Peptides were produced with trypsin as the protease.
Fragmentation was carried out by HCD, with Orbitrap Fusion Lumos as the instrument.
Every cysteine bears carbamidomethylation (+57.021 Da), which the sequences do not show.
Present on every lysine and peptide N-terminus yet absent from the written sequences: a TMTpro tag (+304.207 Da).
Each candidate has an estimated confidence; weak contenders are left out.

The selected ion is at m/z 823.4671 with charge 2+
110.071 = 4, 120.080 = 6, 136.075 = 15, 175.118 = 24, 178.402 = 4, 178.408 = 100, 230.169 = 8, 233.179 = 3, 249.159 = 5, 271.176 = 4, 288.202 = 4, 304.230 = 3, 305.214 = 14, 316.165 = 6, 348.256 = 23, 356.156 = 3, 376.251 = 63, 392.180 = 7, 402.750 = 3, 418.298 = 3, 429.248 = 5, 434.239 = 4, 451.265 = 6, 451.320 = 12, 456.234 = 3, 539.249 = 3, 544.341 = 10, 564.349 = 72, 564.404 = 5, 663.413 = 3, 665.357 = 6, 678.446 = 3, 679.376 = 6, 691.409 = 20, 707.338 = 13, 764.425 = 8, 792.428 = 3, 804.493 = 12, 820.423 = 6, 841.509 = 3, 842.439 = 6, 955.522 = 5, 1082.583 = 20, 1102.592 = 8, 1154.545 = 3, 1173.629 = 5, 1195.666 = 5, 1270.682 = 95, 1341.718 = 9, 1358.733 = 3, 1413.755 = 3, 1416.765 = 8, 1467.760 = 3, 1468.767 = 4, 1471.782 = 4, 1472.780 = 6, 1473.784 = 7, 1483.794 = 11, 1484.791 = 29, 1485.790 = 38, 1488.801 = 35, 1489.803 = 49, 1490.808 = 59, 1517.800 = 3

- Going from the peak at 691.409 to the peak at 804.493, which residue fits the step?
  The gap amounts to 113.084; the matching residue is leucine or isoleucine (L/I) at residue mass 113.084.

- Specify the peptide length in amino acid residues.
  Peptide length = 11 residues.

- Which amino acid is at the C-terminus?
  R = arginine.

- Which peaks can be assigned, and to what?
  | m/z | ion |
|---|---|
| 175.12 | y1 +R |
| 288.20 | y2 +L |
| 451.27 | y3 +Y |
| 564.35 | y4 +I |
| 679.38 | y5 +D |
| 842.44 | y6 +Y |
| 955.52 | y7 +L |
| 1102.59 | y8 +F |
| 1173.63 | y9 +A |
| 1270.68 | y10 +P |
| 376.25 | b1 +A |
| 544.34 | b3 +PA |
| 691.41 | b4 +F |
| 804.49 | b5 +L |
| 1082.58 | b7 +YD |
| 1195.67 | b8 +I |
| 1358.73 | b9 +Y |
| 271.18 | y2-NH3 |
| 434.24 | y3-NH3 |
| 348.26 | a1 |
| 663.41 | a4 |
| 316.17 | internal PAF |
| 392.18 | internal LYD |
| 429.25 | internal PAFL |
| 539.25 | internal FLYD |
| 707.34 | internal PAFLYD |
| 120.08 | imm(F) |
| 136.08 | imm(Y) |
| 305.21 | intact tag |

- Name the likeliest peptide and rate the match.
  APAFLYDIYLR
Certainty: high, 99%
Also possible: none in contention

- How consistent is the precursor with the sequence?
  By calculation the m/z is 823.4673, which means an error of -0.2 ppm.

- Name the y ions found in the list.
  y1, y2, y3, y4, y5, y6, y7, y8, y9 and y10.